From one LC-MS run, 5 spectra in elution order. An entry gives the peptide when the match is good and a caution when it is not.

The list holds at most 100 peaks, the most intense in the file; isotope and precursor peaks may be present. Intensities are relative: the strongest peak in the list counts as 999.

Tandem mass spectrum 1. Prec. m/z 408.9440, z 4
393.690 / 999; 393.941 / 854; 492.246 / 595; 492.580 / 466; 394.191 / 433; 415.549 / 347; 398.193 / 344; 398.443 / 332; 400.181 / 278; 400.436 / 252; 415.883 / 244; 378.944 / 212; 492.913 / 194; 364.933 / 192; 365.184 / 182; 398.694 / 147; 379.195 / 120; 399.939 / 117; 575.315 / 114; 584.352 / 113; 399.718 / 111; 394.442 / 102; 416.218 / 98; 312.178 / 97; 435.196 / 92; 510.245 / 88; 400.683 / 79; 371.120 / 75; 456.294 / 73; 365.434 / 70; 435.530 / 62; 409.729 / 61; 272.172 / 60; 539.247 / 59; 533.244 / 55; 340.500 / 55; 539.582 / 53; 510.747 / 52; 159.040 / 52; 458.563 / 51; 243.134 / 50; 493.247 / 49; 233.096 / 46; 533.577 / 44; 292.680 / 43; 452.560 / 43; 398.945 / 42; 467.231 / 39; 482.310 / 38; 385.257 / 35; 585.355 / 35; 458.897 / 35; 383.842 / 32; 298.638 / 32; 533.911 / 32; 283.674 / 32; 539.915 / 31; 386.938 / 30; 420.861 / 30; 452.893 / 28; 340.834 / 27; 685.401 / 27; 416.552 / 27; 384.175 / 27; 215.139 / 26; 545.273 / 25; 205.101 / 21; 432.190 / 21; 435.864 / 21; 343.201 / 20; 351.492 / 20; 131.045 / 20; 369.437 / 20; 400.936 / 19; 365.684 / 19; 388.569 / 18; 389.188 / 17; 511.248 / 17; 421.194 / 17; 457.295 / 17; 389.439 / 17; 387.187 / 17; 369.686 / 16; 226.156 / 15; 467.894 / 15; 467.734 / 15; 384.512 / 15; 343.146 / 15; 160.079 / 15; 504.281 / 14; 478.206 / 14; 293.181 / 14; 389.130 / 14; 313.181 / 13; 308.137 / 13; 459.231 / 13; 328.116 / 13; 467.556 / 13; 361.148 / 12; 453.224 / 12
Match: [+43.0058]-DTEPKPGLHGMDHR
Chance of being right: 0.80
Annotation:
131.05 a_1
159.04 b_1
205.10 y_3-18^2
298.64 b_5-18^2
308.14 y_5^2
312.18 y_2
313.18 y_2 isotope
340.50 y_9^3
340.83 y_9^3 isotope
369.44 y_13^4
369.69 y_13^4 isotope
371.12 b_3-18
389.13 b_3
415.55 y_11^3
415.88 y_11^3 isotope
416.22 y_11^3 2nd isotope
416.55 y_11^3 3rd isotope
458.56 y_12^3
458.90 y_12^3 isotope
459.23 y_12^3 2nd isotope
492.25 y_13^3
492.58 y_13^3 isotope
492.91 y_13^3 2nd isotope
493.25 y_13^3 3rd isotope
510.25 y_9^2
510.75 y_9^2 isotope
511.25 y_9^2 2nd isotope

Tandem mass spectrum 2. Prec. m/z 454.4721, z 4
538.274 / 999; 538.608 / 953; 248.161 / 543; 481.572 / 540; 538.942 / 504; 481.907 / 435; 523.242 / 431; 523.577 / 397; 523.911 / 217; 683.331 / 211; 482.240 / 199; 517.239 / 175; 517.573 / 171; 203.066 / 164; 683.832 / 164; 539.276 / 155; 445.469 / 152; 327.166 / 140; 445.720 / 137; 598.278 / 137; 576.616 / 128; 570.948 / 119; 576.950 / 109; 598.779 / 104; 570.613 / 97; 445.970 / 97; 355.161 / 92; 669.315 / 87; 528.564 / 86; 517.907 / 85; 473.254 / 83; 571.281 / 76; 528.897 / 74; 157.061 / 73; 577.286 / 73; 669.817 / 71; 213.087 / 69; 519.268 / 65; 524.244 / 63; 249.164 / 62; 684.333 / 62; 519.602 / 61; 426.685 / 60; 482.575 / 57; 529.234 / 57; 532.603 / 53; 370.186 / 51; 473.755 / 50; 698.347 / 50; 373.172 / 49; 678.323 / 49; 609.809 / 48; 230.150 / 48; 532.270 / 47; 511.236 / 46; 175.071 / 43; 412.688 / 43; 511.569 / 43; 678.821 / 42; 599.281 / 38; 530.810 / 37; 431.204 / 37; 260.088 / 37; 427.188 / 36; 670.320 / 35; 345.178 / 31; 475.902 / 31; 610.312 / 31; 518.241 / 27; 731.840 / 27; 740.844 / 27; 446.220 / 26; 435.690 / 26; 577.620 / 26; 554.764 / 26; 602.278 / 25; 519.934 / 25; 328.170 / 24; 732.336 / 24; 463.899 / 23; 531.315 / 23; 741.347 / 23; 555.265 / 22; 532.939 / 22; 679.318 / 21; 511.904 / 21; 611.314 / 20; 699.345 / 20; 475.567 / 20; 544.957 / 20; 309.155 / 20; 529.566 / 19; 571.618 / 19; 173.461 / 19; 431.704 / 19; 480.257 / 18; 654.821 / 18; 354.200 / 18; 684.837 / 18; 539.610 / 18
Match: SN[+0.9840]GLSHSWSERIPDTK
Chance of being right: 0.98
PTMs: deamidation on N2
Precursor error: -0.1 ppm
Explained intensity: 69%
Cleavages seen: 8 of 15
Annotation:
175.07 a_2
203.07 b_2
213.09 internal PD
230.15 y_2-18
248.16 y_2
249.16 y_2 isotope
260.09 b_3
345.18 y_3-18
355.16 b_4-18
373.17 b_4
426.69 b_8-18^2
427.19 b_8-18^2 isotope
435.69 b_8^2
473.25 y_8^2
473.76 y_8^2 isotope
481.57 y_12^3
481.91 y_12^3 isotope
482.24 y_12^3 2nd isotope
482.58 y_12^3 3rd isotope
519.27 y_13^3
519.60 y_13^3 isotope
519.93 y_13^3 2nd isotope
523.24 b_14^3
523.58 b_14^3 isotope
523.91 b_14^3 2nd isotope
524.24 b_14^3 3rd isotope
538.27 y_14^3
538.61 y_14^3 isotope
538.94 y_14^3 2nd isotope
539.28 y_14^3 3rd isotope
576.62 y_15^3
576.95 y_15^3 isotope
577.29 y_15^3 2nd isotope
577.62 y_15^3 3rd isotope
609.81 y_10^2
610.31 y_10^2 isotope
669.32 b_12-18^2
669.82 b_12-18^2 isotope
670.32 b_12-18^2 2nd isotope
678.32 b_12^2
678.82 b_12^2 isotope
679.32 b_12^2 2nd isotope

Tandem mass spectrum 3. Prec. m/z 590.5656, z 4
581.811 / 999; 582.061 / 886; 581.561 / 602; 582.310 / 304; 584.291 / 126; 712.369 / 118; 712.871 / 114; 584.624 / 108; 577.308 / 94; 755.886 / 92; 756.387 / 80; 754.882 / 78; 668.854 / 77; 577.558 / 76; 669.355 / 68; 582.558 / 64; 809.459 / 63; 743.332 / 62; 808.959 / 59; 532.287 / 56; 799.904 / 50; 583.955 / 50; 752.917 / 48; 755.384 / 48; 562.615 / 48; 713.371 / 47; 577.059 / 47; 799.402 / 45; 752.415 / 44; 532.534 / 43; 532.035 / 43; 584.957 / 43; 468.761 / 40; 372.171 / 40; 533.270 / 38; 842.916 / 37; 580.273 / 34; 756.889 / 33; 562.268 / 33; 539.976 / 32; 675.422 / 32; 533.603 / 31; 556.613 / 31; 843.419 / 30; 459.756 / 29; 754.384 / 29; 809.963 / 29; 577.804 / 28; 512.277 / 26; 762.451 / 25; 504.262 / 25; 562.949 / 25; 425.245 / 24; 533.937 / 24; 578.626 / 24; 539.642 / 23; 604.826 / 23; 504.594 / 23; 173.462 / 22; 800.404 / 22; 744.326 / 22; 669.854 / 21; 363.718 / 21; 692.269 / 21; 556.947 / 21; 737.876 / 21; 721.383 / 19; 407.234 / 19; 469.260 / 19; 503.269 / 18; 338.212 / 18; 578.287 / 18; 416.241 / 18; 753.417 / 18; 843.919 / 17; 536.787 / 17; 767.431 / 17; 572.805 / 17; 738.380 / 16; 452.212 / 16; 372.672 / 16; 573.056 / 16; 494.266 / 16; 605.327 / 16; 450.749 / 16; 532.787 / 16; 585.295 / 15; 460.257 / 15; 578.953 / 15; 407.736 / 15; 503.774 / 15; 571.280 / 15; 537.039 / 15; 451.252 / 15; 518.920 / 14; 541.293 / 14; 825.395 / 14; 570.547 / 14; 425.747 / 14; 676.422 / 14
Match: TPHLILSSSSQRPVIYQW[+31.9898]SK
Chance of being right: 0.85
PTMs: dioxidation on W18
Precursor error: +0.0 ppm
Explained intensity: 30%
Cleavages seen: 10 of 19
Annotation:
338.21 b_6^2
372.17 y_5^2
372.67 y_5^2 isotope
416.24 b_8-18^2
425.25 b_8^2
425.75 b_8^2 isotope
452.21 y_3
459.76 b_9-18^2
460.26 b_9-18^2 isotope
468.76 b_9^2
469.26 b_9^2 isotope
503.27 b_10-18^2
503.77 b_10-18^2 isotope
504.26 y_12^3
504.59 y_12^3 isotope
512.28 b_10^2
533.27 y_13^3
533.60 y_13^3 isotope
533.94 y_13^3 2nd isotope
539.64 b_15^3
539.98 b_15^3 isotope
562.27 y_4-18
580.27 y_4
604.83 y_9^2
605.33 y_9^2 isotope
668.85 y_10^2
669.36 y_10^2 isotope
669.85 y_10^2 2nd isotope
675.42 b_6
676.42 b_6 isotope
712.37 y_11^2
712.87 y_11^2 isotope
713.37 y_11^2 2nd isotope
743.33 y_5
752.42 b_14^2
752.92 b_14^2 isotope
753.42 b_14^2 2nd isotope
755.89 y_12^2
756.39 y_12^2 isotope
756.89 y_12^2 2nd isotope
762.45 b_7
799.40 y_13^2
799.90 y_13^2 isotope
800.40 y_13^2 2nd isotope
808.96 b_15^2
809.46 b_15^2 isotope
809.96 b_15^2 2nd isotope
842.92 y_14^2
843.42 y_14^2 isotope
843.92 y_14^2 2nd isotope

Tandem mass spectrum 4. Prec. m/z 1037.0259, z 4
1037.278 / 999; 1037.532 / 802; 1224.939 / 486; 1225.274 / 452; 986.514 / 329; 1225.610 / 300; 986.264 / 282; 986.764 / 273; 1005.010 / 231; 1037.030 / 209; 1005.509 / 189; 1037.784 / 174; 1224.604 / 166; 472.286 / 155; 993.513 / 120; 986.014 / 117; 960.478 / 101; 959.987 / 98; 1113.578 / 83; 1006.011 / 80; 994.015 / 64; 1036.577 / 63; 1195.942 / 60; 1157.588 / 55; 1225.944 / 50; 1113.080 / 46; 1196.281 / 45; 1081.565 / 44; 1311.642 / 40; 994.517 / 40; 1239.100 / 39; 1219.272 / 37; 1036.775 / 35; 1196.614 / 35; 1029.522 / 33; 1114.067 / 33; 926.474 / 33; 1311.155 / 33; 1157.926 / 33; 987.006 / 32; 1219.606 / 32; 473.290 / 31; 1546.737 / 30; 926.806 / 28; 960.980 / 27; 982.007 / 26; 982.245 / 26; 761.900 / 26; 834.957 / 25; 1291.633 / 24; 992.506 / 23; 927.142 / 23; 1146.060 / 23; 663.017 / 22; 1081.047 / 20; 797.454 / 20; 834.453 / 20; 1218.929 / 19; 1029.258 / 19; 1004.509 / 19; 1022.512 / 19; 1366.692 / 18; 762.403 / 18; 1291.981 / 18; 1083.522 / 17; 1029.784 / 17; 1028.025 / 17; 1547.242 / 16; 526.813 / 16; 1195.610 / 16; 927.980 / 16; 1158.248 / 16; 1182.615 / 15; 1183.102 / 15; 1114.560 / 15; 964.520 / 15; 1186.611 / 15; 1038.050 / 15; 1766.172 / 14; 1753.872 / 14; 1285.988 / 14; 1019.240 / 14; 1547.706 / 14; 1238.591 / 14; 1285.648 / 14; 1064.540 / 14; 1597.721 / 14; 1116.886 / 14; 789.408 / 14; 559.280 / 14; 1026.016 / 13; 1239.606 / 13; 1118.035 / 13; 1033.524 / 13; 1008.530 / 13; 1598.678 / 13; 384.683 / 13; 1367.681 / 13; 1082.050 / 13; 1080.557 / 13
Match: SDSLRPALNSPVERPSPDLEEGEASVQ[+0.9840]TERVPLDLSPR with an M+1 precursor
Chance of being right: 0.80
Other possibilities: SDSLRPALNSPVERPSPDLEEGEASVQTERVPLDLSPR with an M+2 precursor, 0.05
Annotation under the best match:
472.29 y_4
473.29 y_4 isotope
526.81 y_9^2
559.28 b_5
761.90 b_14^2
762.40 b_14^2 isotope
797.45 y_7
834.96 y_15^2
927.98 y_17^2
959.99 b_18^2
986.26 y_36^4
986.51 y_36^4 isotope
986.76 y_36^4 2nd isotope
987.01 y_36^4 3rd isotope
992.51 y_18^2
1036.78 precursor^4
1037.03 precursor^4 isotope
1081.05 b_20^2
1083.52 b_30^3
1113.58 y_20^2
1186.61 b_33^3
1195.94 y_33^3
1196.28 y_33^3 isotope
1196.61 y_33^3 2nd isotope
1224.94 b_34^3
1225.27 b_34^3 isotope
1225.61 b_34^3 2nd isotope
1225.94 b_34^3 3rd isotope
1238.59 b_23^2
1239.10 b_23^2 isotope
1239.61 b_23^2 2nd isotope
1285.65 y_35^3
1285.99 y_35^3 isotope
1291.63 b_36^3
1366.69 b_13
1546.74 b_29^2
1547.24 b_29^2 isotope

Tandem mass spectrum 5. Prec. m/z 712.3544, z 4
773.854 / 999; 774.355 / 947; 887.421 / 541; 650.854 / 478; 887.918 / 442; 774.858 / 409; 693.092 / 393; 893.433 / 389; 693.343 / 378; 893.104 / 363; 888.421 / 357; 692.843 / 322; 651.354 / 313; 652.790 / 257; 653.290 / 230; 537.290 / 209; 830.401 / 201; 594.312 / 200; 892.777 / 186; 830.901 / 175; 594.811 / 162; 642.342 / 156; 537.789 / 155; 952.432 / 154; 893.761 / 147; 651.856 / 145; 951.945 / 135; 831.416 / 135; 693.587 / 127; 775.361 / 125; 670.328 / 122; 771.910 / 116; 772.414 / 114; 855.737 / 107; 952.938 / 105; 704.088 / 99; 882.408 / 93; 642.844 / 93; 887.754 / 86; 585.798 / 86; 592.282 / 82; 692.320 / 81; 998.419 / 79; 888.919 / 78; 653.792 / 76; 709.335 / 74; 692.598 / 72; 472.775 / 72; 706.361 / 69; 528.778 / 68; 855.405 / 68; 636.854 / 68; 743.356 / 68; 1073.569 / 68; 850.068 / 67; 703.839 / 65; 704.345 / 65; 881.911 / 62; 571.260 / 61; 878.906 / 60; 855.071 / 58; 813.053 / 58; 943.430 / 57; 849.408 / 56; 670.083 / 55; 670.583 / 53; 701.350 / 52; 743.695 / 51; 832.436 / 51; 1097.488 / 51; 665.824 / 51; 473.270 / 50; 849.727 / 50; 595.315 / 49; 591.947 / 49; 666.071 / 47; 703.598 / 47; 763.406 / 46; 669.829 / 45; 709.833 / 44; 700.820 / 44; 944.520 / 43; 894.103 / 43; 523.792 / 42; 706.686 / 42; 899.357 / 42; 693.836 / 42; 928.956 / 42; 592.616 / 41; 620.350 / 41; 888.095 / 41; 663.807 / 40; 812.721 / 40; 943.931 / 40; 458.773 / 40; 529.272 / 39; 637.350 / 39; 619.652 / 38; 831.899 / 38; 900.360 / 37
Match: GIIQHAPNLENIELYW[+31.9898]NSYNNRR
Chance of being right: 0.80
Annotation:
472.78 b_9^2
528.78 b_10-17^2
537.29 b_10^2
537.79 b_10^2 isotope
571.26 y_8^2
585.80 b_11-17^2
591.95 y_13^3
592.28 y_13^3 isotope
592.62 y_13^3 2nd isotope
594.31 b_11^2
594.81 b_11^2 isotope
595.32 b_11^2 2nd isotope
620.35 b_6
642.34 b_12-17^2
642.84 b_12-17^2 isotope
650.85 b_12^2
651.35 b_12^2 isotope
651.86 b_12^2 2nd isotope
652.79 y_9^2
653.29 y_9^2 isotope
653.79 y_9^2 2nd isotope
669.83 y_21^4
670.08 y_21^4 isotope
670.33 y_21^4 2nd isotope
670.58 y_21^4 3rd isotope
700.82 y_10-17^2
706.36 b_13-18^2
709.34 y_10^2
709.83 y_10^2 isotope
763.41 b_14-17^2
771.91 b_14^2
772.41 b_14^2 isotope
773.85 y_11^2
774.36 y_11^2 isotope
774.86 y_11^2 2nd isotope
775.36 y_11^2 3rd isotope
830.40 y_12^2
830.90 y_12^2 isotope
855.07 y_20^3
855.41 y_20^3 isotope
855.74 y_20^3 2nd isotope
878.91 y_13-17^2
887.42 y_13^2
887.92 y_13^2 isotope
888.42 y_13^2 2nd isotope
888.92 y_13^2 3rd isotope
892.78 y_21^3
943.43 y_14-17^2
943.93 y_14-17^2 isotope
944.52 b_9
951.95 y_14^2
1073.57 b_10

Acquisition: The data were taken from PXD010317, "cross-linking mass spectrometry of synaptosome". The sample was obtained from Mus musculus. The sample: run type: fraction series; strain: C57BL/6; material: hippocampus; extract: synaptosome fraction; treatment: DSSO cross-linking; fraction: SCX fraction 19. Peptides were produced with trypsin as the protease. MS instrument: LTQ Orbitrap Elite | fragmentation: CID.